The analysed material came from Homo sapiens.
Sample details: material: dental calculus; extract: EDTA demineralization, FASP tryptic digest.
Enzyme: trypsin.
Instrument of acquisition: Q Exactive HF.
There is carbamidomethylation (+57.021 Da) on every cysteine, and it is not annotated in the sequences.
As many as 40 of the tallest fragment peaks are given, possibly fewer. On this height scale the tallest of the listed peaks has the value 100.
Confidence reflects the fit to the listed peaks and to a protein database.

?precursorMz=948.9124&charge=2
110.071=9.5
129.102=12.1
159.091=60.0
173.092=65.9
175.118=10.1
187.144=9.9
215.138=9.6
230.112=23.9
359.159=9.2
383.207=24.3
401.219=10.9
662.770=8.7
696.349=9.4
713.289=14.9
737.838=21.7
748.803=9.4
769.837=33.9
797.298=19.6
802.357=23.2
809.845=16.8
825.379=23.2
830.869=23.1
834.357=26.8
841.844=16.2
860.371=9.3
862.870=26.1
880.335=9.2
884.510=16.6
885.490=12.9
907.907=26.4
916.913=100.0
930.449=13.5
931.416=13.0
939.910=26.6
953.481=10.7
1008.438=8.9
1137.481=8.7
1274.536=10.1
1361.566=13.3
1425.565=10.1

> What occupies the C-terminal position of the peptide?
The residue is glycine (G).

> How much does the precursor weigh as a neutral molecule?
Subtract 1.00728 from the m/z and multiply the result by 2: 1895.810 Da.

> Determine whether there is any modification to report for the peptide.
Yes, the peptide is modified: oxidation on M9.

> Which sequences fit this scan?
LTWASHEKM[+15.9949]HEGDEGPG, almost certain, 99%

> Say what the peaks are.
173.092 [y2+] | 230.112 [y3+] | 359.159 [y4+] | 797.298 [y8+] | 1425.565 [y13+] | 713.289 [y13++] | 748.803 [y14++] | 841.844 [y15++] | 215.138 [b2+] | 401.219 [b3+] | 696.349 [b6+] | 825.379 [b7+] | 953.481 [b8+] | 769.837 [b13++] | 834.357 [b14++] | 862.870 [b15++] | 880.335 [y9-CH4SO+] | 1008.438 [y10-CH4SO+] | 1137.481 [y11-CH4SO+] | 1274.536 [y12-CH4SO+] | 1361.566 [y13-CH4SO+] | 809.845 [y15-CH4SO++] | 383.207 [b3-H2O+] | 187.144 [a2+] | 916.913 [p-CH4SO++] | 939.910 [p-H2O++] | 110.071 [immonium H] | 159.091 [immonium W]